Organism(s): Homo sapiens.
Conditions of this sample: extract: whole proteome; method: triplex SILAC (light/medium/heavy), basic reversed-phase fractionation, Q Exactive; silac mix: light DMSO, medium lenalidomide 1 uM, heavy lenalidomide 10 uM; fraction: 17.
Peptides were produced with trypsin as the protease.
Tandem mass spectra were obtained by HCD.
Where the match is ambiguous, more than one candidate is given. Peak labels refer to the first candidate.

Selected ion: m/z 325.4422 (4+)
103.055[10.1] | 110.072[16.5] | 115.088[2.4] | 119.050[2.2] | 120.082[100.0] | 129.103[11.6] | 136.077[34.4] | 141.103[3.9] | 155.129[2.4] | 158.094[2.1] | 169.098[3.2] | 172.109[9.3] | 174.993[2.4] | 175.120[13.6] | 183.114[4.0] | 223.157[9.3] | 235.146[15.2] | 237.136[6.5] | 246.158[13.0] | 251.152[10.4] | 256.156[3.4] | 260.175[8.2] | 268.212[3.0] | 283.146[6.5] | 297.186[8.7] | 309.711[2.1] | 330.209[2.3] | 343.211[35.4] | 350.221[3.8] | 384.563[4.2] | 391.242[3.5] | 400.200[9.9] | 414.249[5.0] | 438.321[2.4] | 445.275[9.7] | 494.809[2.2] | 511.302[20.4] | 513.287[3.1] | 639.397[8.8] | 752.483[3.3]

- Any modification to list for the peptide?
  No reportable modification.

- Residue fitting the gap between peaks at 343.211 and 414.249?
  The spacing comes out at 71.038. That corresponds to alanine (A), residue mass 71.037.

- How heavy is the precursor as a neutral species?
  Result 1297.740 Da; calc: (m/z − 1.00728) × 4.

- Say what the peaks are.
  m/z 110.072: Imm-H
m/z 120.082: Imm-F
m/z 136.077: Imm-Y
m/z 141.103: internal-PA-CO
m/z 158.094: y1-NH3
m/z 169.098: internal-PA
m/z 172.109: y3^2+
m/z 175.120: y1
m/z 223.157: internal-HI-CO
m/z 237.136: internal-VH
m/z 246.158: y2
m/z 251.152: internal-HI
m/z 256.156: y5^2+
m/z 283.146: a2
m/z 297.186: y8^3+
m/z 330.209: y9^3+
m/z 343.211: y3
m/z 350.221: internal-VHI
m/z 384.563: y10^3+
m/z 400.200: internal-YVH
m/z 414.249: y4
m/z 445.275: y8^2+
m/z 494.809: y9^2+
m/z 511.302: y5
m/z 513.287: internal-YVHI
m/z 639.397: y6
m/z 752.483: y7

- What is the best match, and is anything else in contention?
  1. FYVHIKPAPAR	99%

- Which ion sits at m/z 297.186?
  At m/z 297.186 the ion is y8^3+, which denotes the last 8 residues (HIKPAPAR), charge 3+.

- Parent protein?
  F-BAR domain only protein 1 (FCHO1, O14526), residues 357 to 367.